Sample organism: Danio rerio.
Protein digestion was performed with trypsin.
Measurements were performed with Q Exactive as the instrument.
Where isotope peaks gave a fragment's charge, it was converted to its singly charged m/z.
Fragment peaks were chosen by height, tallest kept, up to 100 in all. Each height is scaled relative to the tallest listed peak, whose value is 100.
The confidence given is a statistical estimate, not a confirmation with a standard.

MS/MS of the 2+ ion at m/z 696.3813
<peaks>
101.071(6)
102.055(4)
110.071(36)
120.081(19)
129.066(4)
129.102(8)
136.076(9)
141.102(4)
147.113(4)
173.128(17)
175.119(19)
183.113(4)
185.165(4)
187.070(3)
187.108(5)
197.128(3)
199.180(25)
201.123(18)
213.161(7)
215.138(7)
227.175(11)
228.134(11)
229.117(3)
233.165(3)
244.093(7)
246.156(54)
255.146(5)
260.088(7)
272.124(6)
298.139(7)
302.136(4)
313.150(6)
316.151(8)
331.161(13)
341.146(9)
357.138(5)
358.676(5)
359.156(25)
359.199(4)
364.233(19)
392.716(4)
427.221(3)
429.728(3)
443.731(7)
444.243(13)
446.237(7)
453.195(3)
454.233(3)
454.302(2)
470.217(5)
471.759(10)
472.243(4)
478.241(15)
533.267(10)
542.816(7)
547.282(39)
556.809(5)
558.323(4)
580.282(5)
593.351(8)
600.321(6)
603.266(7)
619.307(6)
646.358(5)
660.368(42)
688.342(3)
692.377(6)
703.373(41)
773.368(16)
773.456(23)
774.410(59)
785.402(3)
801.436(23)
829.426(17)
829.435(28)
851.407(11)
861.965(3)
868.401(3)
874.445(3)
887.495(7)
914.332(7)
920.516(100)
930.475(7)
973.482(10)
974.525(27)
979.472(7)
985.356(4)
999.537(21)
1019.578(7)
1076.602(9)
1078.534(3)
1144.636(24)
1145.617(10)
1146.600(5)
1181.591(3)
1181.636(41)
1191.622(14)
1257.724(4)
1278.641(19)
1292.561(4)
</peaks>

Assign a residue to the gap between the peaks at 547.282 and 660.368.
The gap is 113.086, which matches leucine or isoleucine (L/I), residue mass 113.084.

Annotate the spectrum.
175.119 y1, 359.199 y3, 446.237 y4, 547.282 y5, 660.368 y6, 773.456 y7, 920.516 y8, 1019.578 y9, 1076.602 y10, 1191.622 y11, 201.123 b2, 316.151 b3, 472.243 b5, 619.307 b6, 255.146 y2-NH3, 183.113 b2-H2O, 298.139 b3-H2O, 454.233 b5-H2O, 173.128 a2, 444.243 a5, 260.088 internal SDG, 272.124 internal DGV, 359.156 internal SDGV, 120.081 imm(F)

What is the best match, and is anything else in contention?
ISDGVFLLTSSPR
Confidence: almost certain

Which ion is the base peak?
The peak at m/z 920.516 is assigned to y8, which represents the last 8 residues (FLLTSSPR), charge 1+.

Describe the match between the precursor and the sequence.
The error is +1.7 ppm, given a calculated m/z of 696.3801.